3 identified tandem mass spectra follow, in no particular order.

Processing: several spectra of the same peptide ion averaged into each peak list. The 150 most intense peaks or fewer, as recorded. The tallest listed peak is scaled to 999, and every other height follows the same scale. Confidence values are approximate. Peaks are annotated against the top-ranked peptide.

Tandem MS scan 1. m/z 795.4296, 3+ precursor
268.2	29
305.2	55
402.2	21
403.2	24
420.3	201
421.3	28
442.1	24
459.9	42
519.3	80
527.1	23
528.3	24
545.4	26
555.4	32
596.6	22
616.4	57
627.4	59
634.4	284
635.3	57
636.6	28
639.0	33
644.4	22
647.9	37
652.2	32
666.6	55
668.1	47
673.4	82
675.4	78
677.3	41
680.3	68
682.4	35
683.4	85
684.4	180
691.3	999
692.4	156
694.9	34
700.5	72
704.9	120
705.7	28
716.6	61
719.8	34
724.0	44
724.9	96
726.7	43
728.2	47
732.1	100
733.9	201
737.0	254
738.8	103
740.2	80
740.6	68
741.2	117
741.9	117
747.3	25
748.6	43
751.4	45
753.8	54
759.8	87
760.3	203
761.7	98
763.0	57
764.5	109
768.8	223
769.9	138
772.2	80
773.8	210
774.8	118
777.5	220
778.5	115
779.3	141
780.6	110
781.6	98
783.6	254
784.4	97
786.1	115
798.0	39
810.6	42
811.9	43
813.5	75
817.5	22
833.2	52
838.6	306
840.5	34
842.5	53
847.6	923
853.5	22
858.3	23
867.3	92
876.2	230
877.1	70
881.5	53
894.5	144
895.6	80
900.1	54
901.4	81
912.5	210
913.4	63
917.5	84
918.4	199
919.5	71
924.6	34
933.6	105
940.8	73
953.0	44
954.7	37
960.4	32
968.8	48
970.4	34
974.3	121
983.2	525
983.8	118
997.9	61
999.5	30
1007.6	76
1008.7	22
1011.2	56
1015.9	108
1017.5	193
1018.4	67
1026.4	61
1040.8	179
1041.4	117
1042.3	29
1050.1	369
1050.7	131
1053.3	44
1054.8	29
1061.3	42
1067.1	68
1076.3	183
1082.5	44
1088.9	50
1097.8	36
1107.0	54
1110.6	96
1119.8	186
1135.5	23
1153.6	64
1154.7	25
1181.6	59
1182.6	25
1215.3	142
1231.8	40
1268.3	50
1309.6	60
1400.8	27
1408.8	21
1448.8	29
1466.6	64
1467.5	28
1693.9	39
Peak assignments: 305.2 y3; 402.2 y4-H2O; 403.2 y4-NH3; 420.3 y4; 421.3 y4 isotope; 519.3 y5; 634.4 y6; 635.3 y6 isotope; 680.3 y13++; 684.4 b13++; 691.3 y7; 692.4 y7 isotope; 700.5 b7; 724.9 b14-H2O++; 733.9 b14++; 737.0 y14++; 777.5 y15-H2O++; 813.5 b8; 838.6 b16-H2O++; 847.6 b16++; 876.2 b17++; 894.5 b9-H2O; 895.6 b9-H2O isotope; 901.4 y9-NH3; 912.5 b9; 913.4 b9 isotope; 918.4 y9; 919.5 y9 isotope; 933.6 b18++; 983.2 b19++; 999.5 y10-H2O; 1007.6 b10-H2O; 1008.7 b10-H2O isotope; 1017.5 y10; 1018.4 y10 isotope; 1040.8 b20++; 1050.1 y20++; 1076.3 b21++; 1110.6 b22-H2O++; 1119.8 b22++; 1153.6 b11; 1154.7 b11 isotope; 1448.8 b14-H2O; 1693.9 b16
Possible sequences:
  ATLPGM(+15.99)LLVLQDVVQVGDVDASK, confident, 99%
Calculated monoisotopic mass: 2383.2669 Da
Intensity explained: 52%

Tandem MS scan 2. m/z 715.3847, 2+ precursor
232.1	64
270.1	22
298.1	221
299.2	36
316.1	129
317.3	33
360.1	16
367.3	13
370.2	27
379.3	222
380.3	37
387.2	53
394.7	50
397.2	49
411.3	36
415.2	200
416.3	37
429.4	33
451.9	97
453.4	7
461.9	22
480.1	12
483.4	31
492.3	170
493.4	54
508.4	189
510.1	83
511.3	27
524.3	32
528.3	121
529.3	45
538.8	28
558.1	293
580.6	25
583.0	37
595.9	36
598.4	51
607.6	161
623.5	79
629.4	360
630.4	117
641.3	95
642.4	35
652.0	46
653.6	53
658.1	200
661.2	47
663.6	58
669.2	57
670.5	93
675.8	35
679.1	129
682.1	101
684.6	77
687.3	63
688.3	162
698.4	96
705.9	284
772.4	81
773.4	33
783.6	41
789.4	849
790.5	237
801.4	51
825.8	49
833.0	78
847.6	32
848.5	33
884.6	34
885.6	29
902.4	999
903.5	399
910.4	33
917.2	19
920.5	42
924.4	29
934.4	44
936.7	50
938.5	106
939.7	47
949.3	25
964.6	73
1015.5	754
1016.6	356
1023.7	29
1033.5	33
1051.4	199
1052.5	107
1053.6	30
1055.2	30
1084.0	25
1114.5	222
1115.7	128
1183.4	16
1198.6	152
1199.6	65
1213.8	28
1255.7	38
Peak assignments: 232.1 y2; 298.1 b3-H2O; 316.1 b3; 379.3 y3; 380.3 y3 isotope; 387.2 a4; 397.2 b4-H2O; 415.2 b4; 416.3 b4 isotope; 451.9 y7++; 492.3 y4; 493.4 y4 isotope; 508.4 y8++; 528.3 b5; 529.3 b5 isotope; 558.1 y9++; 607.6 y10++; 629.4 y5; 630.4 y5 isotope; 641.3 b6; 642.4 b6 isotope; 658.1 y11++; 772.4 y6-NH3; 789.4 y6; 790.5 y6 isotope; 801.4 b7; 902.4 y7; 903.5 y7 isotope; 920.5 b8-H2O; 938.5 b8; 1015.5 y8; 1016.6 y8 isotope; 1033.5 b9-H2O; 1051.4 b9; 1052.5 b9 isotope; 1114.5 y9; 1115.7 y9 isotope; 1198.6 b10; 1199.6 b10 isotope; 1255.7 b11
Possible sequences:
  DTVVILC(+57.02)HLFGR, confident, 99%
Calculated monoisotopic mass: 1428.7548 Da
Intensity explained: 73%

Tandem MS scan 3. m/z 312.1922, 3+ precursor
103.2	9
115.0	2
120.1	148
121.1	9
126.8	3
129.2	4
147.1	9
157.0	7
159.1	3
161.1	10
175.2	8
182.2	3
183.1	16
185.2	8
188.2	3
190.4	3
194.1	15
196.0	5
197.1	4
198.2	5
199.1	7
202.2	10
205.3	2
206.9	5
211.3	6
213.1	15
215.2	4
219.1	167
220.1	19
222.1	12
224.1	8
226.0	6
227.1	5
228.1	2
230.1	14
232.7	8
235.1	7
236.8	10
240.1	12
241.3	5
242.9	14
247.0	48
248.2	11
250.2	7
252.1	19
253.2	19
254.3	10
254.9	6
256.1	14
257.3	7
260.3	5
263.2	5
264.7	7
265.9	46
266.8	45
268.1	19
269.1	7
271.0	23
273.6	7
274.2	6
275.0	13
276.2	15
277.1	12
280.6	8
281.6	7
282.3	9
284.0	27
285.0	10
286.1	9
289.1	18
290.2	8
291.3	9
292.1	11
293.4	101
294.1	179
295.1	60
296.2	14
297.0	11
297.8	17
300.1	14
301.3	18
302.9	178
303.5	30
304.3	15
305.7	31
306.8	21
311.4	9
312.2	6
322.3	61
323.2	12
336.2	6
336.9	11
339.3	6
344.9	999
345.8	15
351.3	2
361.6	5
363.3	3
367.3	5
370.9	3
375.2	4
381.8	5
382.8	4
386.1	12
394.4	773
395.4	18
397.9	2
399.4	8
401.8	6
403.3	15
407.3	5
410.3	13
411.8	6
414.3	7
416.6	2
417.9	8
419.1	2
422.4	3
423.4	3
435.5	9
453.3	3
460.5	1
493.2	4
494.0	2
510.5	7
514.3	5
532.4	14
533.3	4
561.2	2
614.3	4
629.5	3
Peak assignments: 120.1 imm F; 219.1 a2; 247.0 b2; 322.3 y2; 344.9 y5++; 394.4 y6++
Possible sequences:
  FVRPIFR, fairly confident, 95%
Calculated monoisotopic mass: 933.5549 Da
Intensity explained: 57%

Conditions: The sample was prepared from Schizosaccharomyces pombe. Fragmentation technique: CID. The fragment scans are low resolution (about ±0.5 m/z).